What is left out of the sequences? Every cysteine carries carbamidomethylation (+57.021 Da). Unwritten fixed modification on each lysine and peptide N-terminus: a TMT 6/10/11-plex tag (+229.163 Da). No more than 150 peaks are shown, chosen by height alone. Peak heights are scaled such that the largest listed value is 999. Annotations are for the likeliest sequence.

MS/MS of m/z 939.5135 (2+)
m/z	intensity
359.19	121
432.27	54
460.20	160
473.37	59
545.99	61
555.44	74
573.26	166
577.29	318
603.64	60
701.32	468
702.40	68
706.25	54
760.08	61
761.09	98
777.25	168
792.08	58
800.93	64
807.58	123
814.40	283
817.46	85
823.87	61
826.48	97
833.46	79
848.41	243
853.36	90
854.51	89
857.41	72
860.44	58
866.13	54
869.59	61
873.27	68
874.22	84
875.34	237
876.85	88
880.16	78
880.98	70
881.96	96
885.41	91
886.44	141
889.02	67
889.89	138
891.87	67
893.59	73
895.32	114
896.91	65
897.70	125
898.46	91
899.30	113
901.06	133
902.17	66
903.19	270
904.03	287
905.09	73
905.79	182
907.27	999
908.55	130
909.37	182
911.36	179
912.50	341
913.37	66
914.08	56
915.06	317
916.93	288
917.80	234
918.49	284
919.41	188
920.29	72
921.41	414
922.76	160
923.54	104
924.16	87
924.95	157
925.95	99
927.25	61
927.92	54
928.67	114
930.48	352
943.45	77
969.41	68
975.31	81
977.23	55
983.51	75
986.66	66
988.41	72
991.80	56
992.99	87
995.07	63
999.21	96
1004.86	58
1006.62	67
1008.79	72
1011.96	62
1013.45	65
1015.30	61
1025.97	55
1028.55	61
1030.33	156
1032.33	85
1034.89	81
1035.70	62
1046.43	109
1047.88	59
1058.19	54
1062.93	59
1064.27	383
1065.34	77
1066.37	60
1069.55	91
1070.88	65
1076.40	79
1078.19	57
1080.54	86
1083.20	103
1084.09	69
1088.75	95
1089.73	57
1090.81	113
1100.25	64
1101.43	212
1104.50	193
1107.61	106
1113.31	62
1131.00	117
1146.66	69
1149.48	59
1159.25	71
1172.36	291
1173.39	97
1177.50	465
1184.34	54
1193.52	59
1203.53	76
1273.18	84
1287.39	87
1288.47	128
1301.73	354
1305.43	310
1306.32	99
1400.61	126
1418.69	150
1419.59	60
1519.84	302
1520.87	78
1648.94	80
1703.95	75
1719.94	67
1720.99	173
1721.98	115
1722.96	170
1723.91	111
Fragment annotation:
- 577.29: y5
- 706.25: y6 +E
- 777.25: y7 +A
- 848.41: y8 +A
- 1064.27: y10 +ES
- 1177.50: y11 +L
- 1305.43: y12 +Q
- 1418.69: y13 +L
- 1519.84: y14 +T
- 359.19: b1 +E
- 460.20: b2 +T
- 573.26: b3 +L
- 701.32: b4 +Q
- 814.40: b5 +L
- 943.45: b6 +E
- 1030.33: b7 +S
- 1101.43: b8 +A
- 1301.73: b10 +AE
- 1400.61: b11 +V
- 1703.95: b14 +GFV
- 1046.43: y10-18
- 1013.45: b7-17
- 432.27: a2
- 930.48: parent-18(2+)
- 702.40: b4 13C
- 1065.34: y10 13C
- 1306.32: y12 13C
- 1419.59: y13 13C
- 1520.87: y14 13C
Peptide call: ETLQLESAAEVGFVR (very strong, 99%)
Modified residues: only the fixed ones
Molecular formula: C80[13C]4H137N20[15N]O27
Calculated mass: 1877.0097 Da
Share of listed intensity explained: 29%
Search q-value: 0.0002
Protein: DNA mismatch repair protein Msh2 (MSH2, P43246)
Residues: 7-21
Organism: Homo sapiens
Measured neutral mass: 1877.012 Da
Residues whose order the peaks leave open: G12-V14

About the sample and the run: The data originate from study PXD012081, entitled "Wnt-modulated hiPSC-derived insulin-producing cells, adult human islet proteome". Source species: Homo sapiens. The sample: run type: fraction series; material: hiPSC-derived pancreatic endocrine cells and adult pancreatic islets (mixed in TMT pool); extract: basic pH reversed-phase peptide fraction. Digestion: trypsin. Instrument used: Orbitrap Fusion. Fragmentation used: CID. Fragments were measured at unit resolution, so match them within 0.5 m/z.